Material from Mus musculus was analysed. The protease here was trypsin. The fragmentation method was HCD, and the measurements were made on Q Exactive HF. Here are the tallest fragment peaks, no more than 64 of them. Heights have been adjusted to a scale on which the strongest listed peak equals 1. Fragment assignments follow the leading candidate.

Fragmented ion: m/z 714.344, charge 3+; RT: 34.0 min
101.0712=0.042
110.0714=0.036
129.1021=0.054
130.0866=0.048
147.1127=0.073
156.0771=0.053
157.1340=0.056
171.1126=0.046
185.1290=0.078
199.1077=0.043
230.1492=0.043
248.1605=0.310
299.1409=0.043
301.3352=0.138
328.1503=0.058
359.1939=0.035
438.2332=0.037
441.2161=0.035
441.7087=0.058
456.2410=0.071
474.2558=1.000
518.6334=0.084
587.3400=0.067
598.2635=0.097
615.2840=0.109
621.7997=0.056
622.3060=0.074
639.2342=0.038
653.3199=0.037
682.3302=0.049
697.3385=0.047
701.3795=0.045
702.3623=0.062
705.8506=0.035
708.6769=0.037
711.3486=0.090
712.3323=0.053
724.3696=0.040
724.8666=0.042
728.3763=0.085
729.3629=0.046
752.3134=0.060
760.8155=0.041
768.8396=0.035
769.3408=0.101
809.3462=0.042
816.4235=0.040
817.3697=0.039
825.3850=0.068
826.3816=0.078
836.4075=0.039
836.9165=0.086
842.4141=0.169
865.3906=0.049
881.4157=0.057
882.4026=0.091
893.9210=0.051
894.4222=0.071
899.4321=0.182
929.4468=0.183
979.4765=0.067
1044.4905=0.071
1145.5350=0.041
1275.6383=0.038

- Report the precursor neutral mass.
  2140.010 Da [(m/z − 1.00728) × 3].

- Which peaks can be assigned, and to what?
  101.0712 → a(1)
129.1021 → y(1)-H2O
130.0866 → y(1)-NH3
147.1127 → y(1)
171.1126 → internal-PT-CO
199.1077 → internal-PT
230.1492 → y(2)-H2O
248.1605 → y(2)
299.1409 → b(5)-H2O++
328.1503 → internal-PET
359.1939 → y(3)-H2O
441.2161 → b(8)-H2O++
441.7087 → b(8)-NH3++
456.2410 → y(4)-H2O
474.2558 → y(4)
587.3400 → y(5)
598.2635 → b(5)-NH3
615.2840 → b(5)
621.7997 → y(11)++
622.3060 → y(11)++ M+1
701.3795 → y(6)
708.6769 → parent-NH3+++
711.3486 → b(6)-NH3
728.3763 → b(6)
768.8396 → b(14)-H2O++
769.3408 → b(14)-NH3++
825.3850 → b(7)-NH3
842.4141 → b(7)
881.4157 → b(8)-H2O
882.4026 → b(8)-NH3
899.4321 → b(8)
1044.4905 → y(9)
1145.5350 → y(10)

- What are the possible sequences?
  QQRSDLNGPTDNNNIPETK, 0.99

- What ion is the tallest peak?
  Ion: y(4). m/z: 474.2558. Corresponds to the last 4 residues (PETK), charge 1+.

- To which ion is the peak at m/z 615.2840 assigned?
  m/z 615.2840 is assigned as b(5), that is, the first 5 residues (QQRSD), charge 1+.